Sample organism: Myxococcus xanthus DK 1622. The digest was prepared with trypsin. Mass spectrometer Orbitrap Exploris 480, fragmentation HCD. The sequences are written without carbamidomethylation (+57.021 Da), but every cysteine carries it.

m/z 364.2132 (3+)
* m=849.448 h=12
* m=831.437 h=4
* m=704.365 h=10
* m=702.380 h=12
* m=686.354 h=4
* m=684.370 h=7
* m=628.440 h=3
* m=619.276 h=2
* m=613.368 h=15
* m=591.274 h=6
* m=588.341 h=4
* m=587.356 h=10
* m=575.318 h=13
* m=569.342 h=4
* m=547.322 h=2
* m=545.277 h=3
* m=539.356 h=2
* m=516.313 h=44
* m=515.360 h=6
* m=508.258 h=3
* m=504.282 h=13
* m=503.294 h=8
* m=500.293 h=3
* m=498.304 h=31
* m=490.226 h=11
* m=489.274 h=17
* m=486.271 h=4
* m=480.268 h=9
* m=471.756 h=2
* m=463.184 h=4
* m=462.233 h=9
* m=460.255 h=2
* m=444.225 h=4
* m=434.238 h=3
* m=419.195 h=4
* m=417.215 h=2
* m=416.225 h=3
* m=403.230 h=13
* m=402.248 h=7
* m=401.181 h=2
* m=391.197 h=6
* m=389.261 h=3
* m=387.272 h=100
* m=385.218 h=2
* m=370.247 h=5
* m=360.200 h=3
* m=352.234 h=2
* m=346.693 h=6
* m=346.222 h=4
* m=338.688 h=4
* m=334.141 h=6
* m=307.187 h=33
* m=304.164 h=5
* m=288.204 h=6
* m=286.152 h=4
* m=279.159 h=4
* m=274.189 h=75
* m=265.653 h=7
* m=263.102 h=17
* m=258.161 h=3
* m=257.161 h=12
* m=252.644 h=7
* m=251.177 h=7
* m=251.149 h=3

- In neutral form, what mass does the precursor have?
  (m/z − 1.00728) × 3 = 1089.618 Da.

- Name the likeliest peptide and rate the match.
  LKFDAELVR
Confidence: 99%

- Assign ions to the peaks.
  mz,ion
252.644,b4++
257.161,y2-NH3
263.102,int(FD)
274.189,y2
279.159,b5-H2O++
334.141,int(FDA)
370.247,y3-NH3
387.272,y3
389.261,b3
391.197,int(KFD)
416.225,y7-H2O++
462.233,int(KFDA)
463.184,int(FDAE)
480.268,y8-H2O++
486.271,b4-H2O
489.274,y8++
498.304,y4-H2O
504.282,b4
516.313,y4
547.322,a5
569.342,y5-H2O
575.318,b5
587.356,y5
684.370,y6-H2O
686.354,b6-H2O
702.380,y6
704.365,b6
831.437,y7-H2O
849.448,y7

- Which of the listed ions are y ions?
  y2, y3, y4, y5, y6, y7 and y8.